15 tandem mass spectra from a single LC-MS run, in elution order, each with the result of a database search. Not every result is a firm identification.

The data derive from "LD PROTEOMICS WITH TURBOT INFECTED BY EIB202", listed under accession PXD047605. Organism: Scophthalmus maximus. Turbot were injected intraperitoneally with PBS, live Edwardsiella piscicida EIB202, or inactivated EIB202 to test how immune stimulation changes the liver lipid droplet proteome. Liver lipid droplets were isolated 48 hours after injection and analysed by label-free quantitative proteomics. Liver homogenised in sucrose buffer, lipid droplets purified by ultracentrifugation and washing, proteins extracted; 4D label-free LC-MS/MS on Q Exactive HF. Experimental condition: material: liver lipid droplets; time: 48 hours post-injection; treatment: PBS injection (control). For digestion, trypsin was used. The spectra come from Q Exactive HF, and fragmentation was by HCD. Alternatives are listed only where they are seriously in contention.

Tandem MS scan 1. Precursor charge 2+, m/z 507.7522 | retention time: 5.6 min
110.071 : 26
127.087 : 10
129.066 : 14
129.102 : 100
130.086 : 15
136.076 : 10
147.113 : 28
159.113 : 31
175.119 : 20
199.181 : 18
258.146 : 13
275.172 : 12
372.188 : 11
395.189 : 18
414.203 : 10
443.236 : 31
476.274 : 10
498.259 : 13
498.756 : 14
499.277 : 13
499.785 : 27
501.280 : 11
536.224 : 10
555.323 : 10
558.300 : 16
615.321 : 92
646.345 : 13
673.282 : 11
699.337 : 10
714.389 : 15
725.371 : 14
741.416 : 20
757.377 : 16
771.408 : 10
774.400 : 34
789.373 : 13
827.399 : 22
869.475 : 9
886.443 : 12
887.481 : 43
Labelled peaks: 175.119 y1 +R, 501.280 y5, 558.300 y6 +G, 615.321 y7 +G, 714.389 y8 +V, 771.408 y9 +G, 886.443 y10 +N[Deamidated], 129.066 b2 +GA
Match: GAN[Deamidated]GVGGPTGAR, secure, 99%
Cleavages seen: 7 of 11 | Protein match: Collagen, type I, alpha 1b (COL1A1, A0A8D3A6M5)

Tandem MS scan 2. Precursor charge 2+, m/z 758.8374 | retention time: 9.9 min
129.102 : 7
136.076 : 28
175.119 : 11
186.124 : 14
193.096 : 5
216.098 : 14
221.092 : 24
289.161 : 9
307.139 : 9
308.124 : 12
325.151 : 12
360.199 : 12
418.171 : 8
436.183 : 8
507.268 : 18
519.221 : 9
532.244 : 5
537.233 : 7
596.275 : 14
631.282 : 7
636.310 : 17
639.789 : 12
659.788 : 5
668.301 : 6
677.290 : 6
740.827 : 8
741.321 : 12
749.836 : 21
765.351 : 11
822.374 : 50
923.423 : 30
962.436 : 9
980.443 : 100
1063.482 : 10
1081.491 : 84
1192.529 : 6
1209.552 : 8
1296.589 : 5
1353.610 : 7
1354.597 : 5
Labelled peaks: 175.119 y1 +R, 289.161 y2 +N, 360.199 y3 +A, 507.268 y4 +F, 636.310 y5 +E, 765.351 y6 +E, 822.374 y7 +G, 923.423 y8 +T, 980.443 y9 +G, 1081.491 y10 +T, 1209.552 y11 +Q, 1296.589 y12 +S, 1353.610 y13 +G, 221.092 b2 +YG, 308.124 b3 +S, 436.183 b4 +Q, 537.233 b5 +T, 962.436 y9-H2O, 1063.482 y10-H2O, 532.244 y10-H2O++, 1192.529 y11-NH3, 596.275 y11-H2O++, 639.789 y12-H2O++, 668.301 y13-H2O++, 418.171 b4-H2O, 519.221 b5-H2O, 677.290 b7-H2O, 193.096 a2, 749.836 p-H2O++, 216.098 internal-SQ, 136.076 immonium Y
Match: YGSQTGTGEEFANR, secure, 99%
Cleavages seen: 13 of 13

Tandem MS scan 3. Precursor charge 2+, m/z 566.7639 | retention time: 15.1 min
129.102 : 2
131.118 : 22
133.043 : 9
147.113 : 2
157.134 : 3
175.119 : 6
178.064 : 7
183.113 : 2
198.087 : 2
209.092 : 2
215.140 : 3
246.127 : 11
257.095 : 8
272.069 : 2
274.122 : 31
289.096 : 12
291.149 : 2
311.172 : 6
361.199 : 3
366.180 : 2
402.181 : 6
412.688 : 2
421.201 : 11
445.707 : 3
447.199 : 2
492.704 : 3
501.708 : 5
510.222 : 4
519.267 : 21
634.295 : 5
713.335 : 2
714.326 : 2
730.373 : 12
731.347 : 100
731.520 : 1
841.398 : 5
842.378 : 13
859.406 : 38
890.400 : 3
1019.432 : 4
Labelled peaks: 175.119 y1 +R, 361.199 y2 +W, 519.267 y4 +GT, 634.295 y5 +D, 731.347 y6 +P, 366.180 y6++, 859.406 y7 +Q, 1019.432 y8 +C[Carbamidomethyl], 510.222 y8++, 274.122 b2 +LC[Carbamidomethyl], 402.181 b3 +Q, 713.335 y6-H2O, 714.326 y6-NH3, 841.398 y7-H2O, 842.378 y7-NH3, 421.201 y7-H2O++, 501.708 y8-NH3++, 246.127 a2, 289.096 internal-C[Carbamidomethyl]Q, 133.043 immonium C(cam)
Match: LC[Carbamidomethyl]QPDGTWR, secure, 99%
Cleavages seen: 7 of 8

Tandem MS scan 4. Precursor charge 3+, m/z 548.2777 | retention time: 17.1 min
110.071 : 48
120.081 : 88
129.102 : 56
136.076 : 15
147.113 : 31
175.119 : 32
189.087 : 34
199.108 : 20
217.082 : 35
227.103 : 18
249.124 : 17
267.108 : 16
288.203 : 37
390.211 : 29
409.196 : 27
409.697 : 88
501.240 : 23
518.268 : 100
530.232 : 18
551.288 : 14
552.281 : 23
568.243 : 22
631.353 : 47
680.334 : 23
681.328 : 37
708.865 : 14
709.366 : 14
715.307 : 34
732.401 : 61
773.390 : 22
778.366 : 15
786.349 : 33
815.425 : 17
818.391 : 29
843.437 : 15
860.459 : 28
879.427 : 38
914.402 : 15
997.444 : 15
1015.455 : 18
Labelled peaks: 147.113 y1 +K, 708.865 y12++, 773.390 y13++ +E, 227.103 b2 +PE, 129.102 y1-H2O, 199.108 a2, 709.366 y12++ 13C
Match: PEEIEKEEQALAEK, uncertain, 45%; alternatively something else, uncertain, 55%

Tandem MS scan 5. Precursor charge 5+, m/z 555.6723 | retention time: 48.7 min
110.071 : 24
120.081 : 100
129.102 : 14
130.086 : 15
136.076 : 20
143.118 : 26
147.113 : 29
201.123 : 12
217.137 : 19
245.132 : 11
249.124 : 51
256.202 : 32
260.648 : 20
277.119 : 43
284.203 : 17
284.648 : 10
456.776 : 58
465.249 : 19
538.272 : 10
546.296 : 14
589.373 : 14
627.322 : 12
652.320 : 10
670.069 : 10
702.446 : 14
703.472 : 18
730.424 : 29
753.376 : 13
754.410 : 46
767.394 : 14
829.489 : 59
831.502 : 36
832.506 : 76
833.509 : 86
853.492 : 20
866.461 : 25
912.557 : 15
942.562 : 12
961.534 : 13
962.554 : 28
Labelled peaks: 147.113 y1 +K, 754.410 y6, 853.492 y7 +V, 465.249 b4, 129.102 y1-H2O, 130.086 y1-NH3, 110.071 immonium H
Match: VVHEMN[Deamidated]GEDGVHLLSSSEVDELIHK, uncertain, 45%; alternatively something else, uncertain, 55%

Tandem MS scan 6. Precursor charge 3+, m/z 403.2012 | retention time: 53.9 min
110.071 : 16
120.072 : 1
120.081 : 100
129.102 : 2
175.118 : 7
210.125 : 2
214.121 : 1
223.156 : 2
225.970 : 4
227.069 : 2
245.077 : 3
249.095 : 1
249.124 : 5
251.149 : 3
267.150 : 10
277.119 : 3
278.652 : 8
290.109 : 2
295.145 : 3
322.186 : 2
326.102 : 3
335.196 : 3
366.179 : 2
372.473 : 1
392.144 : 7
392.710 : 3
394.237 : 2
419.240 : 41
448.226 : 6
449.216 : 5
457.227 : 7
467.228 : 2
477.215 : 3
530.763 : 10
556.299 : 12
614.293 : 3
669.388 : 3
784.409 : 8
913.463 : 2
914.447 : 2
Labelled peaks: 175.118 y1 +R, 322.186 y2 +F, 419.240 y3 +P, 210.125 y3++, 556.299 y4 +H, 278.652 y4++, 669.388 y5 +L, 335.196 y5++, 784.409 y6 +D, 392.710 y6++, 913.463 y7 +E, 457.227 y7++, 530.763 y8++ +F, 295.145 b2 +FF, 448.226 y7-H2O++, 267.150 a2, 223.156 internal-LH-CO, 245.077 internal-ED, 249.124 internal-FE-CO, 251.149 internal-LH, 277.119 internal-FE, 366.179 internal-DLH, 392.144 internal-FED, 110.071 immonium H, 120.081 immonium F
Match: FFEDLHPFR, secure, 99%
Cleavages seen: 8 of 8

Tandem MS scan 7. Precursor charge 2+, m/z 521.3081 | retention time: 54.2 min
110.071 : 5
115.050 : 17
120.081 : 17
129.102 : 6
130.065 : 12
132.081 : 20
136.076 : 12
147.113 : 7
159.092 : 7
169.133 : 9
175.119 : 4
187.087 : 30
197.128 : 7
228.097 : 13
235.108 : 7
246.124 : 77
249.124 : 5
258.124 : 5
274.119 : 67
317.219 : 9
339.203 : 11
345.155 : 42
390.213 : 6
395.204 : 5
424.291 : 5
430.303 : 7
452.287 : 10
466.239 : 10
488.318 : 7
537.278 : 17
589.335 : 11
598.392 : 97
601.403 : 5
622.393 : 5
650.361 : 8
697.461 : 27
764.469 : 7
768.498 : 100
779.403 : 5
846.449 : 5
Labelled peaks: 147.113 y1 +K, 317.219 y3 +GI, 430.303 y4 +L, 598.392 y6 +PA, 697.461 y7 +V, 768.498 y8 +A, 274.119 b2 +SW, 345.155 b3 +A, 129.102 y1-H2O, 246.124 a2, 169.133 internal-VP-CO, 197.128 internal-VP, 258.124 internal-WA, 339.203 internal-AVPA, 452.287 internal-PALGI, 159.092 immonium W
Match: SWAVPALGIK, secure, 99%
Cleavages seen: 6 of 9

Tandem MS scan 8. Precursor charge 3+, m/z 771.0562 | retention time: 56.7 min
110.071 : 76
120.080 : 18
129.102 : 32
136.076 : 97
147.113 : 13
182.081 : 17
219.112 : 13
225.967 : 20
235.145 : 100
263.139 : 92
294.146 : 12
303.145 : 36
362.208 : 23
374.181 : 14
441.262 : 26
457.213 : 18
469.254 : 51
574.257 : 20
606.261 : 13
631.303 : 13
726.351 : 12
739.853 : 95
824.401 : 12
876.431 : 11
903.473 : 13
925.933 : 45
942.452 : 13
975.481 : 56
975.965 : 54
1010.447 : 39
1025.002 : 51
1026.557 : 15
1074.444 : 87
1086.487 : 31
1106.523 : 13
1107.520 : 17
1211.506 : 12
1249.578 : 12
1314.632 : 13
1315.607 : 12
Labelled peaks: 303.145 y2 +HF, 374.181 y3 +A, 631.303 y5 +WA, 1106.523 y9, 925.933 y16++, 975.481 y17++ +V, 1025.002 y18++ +V, 263.139 b2 +VY, 362.208 b3 +V, 235.145 a2, 219.112 internal-AF, 110.071 immonium H, 120.080 immonium F, 136.076 immonium Y, 1107.520 y9 13C
Match: VYVVTNALHHAAFQEWAAHF, probable, 90%
Cleavages seen: 7 of 19

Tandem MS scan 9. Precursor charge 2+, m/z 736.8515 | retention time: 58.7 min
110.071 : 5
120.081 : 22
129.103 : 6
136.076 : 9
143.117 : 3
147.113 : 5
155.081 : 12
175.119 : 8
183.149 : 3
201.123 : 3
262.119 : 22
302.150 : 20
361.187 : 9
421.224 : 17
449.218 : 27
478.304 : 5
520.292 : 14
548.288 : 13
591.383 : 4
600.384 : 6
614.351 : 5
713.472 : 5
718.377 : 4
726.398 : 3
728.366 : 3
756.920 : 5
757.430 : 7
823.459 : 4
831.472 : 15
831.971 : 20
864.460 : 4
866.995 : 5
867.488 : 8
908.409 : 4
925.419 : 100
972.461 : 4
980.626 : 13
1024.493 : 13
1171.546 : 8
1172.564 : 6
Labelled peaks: 175.119 y1 +R, 925.419 y8, 1024.493 y9 +V, 1171.546 y10 +F, 155.081 b2 +PG, 302.150 b3 +F, 449.218 b4 +F, 548.288 b5 +V, 421.224 a4, 520.292 a5, 120.081 immonium F
Match: PGFFVPTFTC[Carbamidomethyl]SGR, probable, 85%; alternatively something else, outside chance, 15%
Cleavages seen: 5 of 12

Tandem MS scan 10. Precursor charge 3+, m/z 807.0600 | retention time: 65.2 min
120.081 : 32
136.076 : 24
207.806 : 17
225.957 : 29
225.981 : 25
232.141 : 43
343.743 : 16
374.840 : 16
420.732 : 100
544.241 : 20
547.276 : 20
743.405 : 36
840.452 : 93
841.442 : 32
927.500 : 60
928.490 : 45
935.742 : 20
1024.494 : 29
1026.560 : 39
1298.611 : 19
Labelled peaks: 232.141 y2 +GR, 743.405 y7, 840.452 y8 +P, 420.732 y8++, 927.500 y9 +S, 1026.560 y10 +V, 120.081 immonium F
Match: EDVSSLDSFGNLEVSPPVTVN[Deamidated]GR, probable, 90%
Cleavages seen: 5 of 22

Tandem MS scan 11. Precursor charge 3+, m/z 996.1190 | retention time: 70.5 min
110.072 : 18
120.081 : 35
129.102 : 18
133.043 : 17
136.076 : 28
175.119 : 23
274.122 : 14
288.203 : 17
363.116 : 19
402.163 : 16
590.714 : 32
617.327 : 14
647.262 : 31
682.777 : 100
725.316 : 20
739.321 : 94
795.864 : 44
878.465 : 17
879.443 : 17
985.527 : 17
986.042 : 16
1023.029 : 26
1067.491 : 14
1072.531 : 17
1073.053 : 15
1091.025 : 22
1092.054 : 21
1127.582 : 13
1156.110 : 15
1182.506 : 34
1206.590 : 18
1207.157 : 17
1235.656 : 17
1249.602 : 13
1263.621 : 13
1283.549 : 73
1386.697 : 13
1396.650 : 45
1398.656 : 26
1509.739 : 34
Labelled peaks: 175.119 y1 +R, 1067.491 y8, 1182.506 y9 +D, 1283.549 y10 +T, 1396.650 y11 +I, 1509.739 y12 +L, 590.714 b9++, 647.262 b10++ +L, 682.777 b11++ +A, 739.321 b12++ +I, 795.864 b13++ +L, 274.122 a2, 110.072 immonium H, 120.081 immonium F, 133.043 immonium C(cam)
Match: DWC[Carbamidomethyl]NGH[Carbamidomethyl]ESHLAILITDDEWDFVTR, outside chance, 15%; alternatively DWC[Carbamidomethyl]NGHESH[Carbamidomethyl]LAILITDDEWDFVTR, outside chance, 15%; alternatively something else, favoured, 70%
The fragments leave the site open.

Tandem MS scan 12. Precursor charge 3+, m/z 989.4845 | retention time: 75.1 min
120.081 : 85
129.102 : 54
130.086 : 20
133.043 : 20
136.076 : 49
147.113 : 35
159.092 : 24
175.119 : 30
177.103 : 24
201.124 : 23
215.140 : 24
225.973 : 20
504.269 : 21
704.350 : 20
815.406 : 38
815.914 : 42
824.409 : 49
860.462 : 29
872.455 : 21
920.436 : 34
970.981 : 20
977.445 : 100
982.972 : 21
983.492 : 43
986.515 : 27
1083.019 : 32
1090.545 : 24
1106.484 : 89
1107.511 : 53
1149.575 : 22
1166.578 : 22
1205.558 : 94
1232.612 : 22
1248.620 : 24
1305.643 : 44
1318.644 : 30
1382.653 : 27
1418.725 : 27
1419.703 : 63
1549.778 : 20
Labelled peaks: 147.113 y1 +K, 504.269 y4 +LED, 704.350 y6 +AE, 977.445 y9 +GSE, 1106.484 y10 +E, 1205.558 y11 +V, 1318.644 y12 +L, 1419.703 y13 +T, 860.462 b8, 1090.545 b10 +ET, 1248.620 b12 +SA, 1305.643 b13 +G, 1418.725 b14 +L, 129.102 y1-H2O, 130.086 y1-NH3, 1166.578 y22-H2O++, 815.914 b16-NH3++, 872.455 b17-NH3++, 986.515 b19-NH3++, 983.492 p-NH3+++, 201.124 internal-LS, 215.140 internal-TL
Match: KAELSSLMETSAGLQTLVEGSEAELEDK as its M+1 isotope, favoured, 70%; alternatively KAELSSLMETSAGLQ[Deamidated]TLVEGSEAELEDK, outside chance, 20%
Deamidation and a 13C precursor both add about 1 Da.

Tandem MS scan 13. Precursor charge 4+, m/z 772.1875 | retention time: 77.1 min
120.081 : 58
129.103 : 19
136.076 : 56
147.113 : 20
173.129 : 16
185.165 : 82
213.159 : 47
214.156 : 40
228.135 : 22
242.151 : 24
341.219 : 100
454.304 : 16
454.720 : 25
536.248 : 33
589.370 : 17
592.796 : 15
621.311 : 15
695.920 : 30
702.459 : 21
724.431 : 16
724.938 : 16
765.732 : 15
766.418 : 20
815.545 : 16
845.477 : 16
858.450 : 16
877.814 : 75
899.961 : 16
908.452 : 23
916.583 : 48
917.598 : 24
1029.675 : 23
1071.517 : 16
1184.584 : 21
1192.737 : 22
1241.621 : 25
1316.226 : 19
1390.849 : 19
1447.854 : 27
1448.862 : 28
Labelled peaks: 147.113 y1 +K, 589.370 y5, 702.459 y6 +L, 815.545 y7 +I, 916.583 y8 +T, 1029.675 y9 +I, 1192.737 y10 +Y, 1390.849 y12 +PT, 695.920 y12++, 1447.854 y13 +G, 724.431 y13++, 1316.226 y23++, 877.814 y23+++, 213.159 b2 +LV, 341.219 b3 +Q, 454.304 b4 +L, 129.103 y1-H2O, 845.477 b8-H2O, 185.165 a2, 214.156 internal-QL-CO, 228.135 internal-VQ, 242.151 internal-QL, 120.081 immonium F, 136.076 immonium Y, 724.938 y13++ 13C, 1448.862 y13 13C
Match: LVQLPPNTDHFVYLGPTYITILNSLKK as its M+1 isotope, probable, 90%
Cleavages seen: 12 of 26

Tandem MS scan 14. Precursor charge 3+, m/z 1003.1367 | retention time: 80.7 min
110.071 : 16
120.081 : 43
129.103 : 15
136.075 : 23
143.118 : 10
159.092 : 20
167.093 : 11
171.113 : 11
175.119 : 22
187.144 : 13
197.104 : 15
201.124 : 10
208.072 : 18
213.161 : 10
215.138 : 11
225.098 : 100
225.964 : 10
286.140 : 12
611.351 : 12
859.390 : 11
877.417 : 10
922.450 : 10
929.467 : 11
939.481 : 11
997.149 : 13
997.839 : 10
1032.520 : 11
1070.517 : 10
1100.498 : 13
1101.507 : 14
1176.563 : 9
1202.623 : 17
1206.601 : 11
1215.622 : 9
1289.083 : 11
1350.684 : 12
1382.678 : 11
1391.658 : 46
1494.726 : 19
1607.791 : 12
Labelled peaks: 175.119 y1 +R, 1100.498 y9, 1494.726 y13, 1607.791 y14 +L, 1391.658 y24++, 225.098 b2 +SH, 197.104 a2, 143.118 internal-LG-CO, 171.113 internal-LG, 213.161 internal-VL, 110.071 immonium H, 120.081 immonium F, 136.075 immonium Y, 1101.507 y9 13C
Match: SHPDEFDLEVMVLGSHLIDDYGNTFR as its M+1 isotope, uncertain, 60%; alternatively something else, uncertain, 40%

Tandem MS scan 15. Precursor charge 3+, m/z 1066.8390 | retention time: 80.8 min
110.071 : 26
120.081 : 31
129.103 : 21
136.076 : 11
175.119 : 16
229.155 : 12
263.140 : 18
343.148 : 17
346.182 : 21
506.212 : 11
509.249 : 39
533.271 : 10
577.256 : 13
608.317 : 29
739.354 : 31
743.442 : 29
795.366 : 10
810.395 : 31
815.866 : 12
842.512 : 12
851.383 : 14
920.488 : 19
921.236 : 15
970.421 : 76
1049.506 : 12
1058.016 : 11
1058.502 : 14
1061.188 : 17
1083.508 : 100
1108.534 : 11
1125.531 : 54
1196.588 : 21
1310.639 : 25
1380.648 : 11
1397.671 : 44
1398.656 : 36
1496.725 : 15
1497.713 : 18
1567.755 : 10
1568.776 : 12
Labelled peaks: 175.119 y1 +R, 346.182 y3 +GN, 509.249 y4 +Y, 608.317 y5 +V, 739.354 y6 +M, 810.395 y7 +A, 970.421 y8 +C[Carbamidomethyl], 1083.508 y9 +I, 1196.588 y10 +I, 1310.639 y11 +N, 1397.671 y12 +S, 1496.725 y13 +V, 1567.755 y14 +A, 533.271 b5, 795.366 b7 +FD, 1125.531 b10 +TTQ, 815.866 b14++, 851.383 b15++ +A, 1380.648 y12-NH3, 263.140 internal-VY, 120.081 immonium F, 136.076 immonium Y
Match: FKGEAFDTTQPMNYAVSNIIC[Carbamidomethyl]AMVYGNR as its M+1 isotope, secure, 98%
Cleavages seen: 16 of 27